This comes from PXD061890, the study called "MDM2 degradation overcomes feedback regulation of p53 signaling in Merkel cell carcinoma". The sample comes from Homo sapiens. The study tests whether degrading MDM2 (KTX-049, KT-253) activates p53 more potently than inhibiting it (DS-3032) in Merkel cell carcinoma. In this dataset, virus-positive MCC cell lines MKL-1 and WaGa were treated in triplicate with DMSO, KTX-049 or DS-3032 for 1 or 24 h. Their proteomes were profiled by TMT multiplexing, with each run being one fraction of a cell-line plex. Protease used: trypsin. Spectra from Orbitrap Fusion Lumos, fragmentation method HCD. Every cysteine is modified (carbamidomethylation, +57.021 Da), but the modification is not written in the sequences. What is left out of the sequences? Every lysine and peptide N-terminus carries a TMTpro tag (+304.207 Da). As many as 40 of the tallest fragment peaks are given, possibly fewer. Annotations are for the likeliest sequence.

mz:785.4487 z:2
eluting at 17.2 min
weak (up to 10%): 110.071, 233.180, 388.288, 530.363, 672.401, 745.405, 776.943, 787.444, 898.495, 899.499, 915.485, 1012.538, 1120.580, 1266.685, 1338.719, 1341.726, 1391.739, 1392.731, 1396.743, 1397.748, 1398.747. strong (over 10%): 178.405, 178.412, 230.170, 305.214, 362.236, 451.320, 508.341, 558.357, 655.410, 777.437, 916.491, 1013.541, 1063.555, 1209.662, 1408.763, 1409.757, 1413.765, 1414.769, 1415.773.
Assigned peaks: whole tag (305.214), b1 (362.236), y1 (451.320), y2 (508.341), a3 (530.363), b3 (558.357), y3 (655.410), b4 (672.401), y5 (898.495), b6 (915.485), y6 (1012.538)
Leading candidate: GPVNNEFGK (confidence 0.99)
Mods: only the fixed ones; Mass error: +1.3 ppm; Cleavages seen: 6 of 8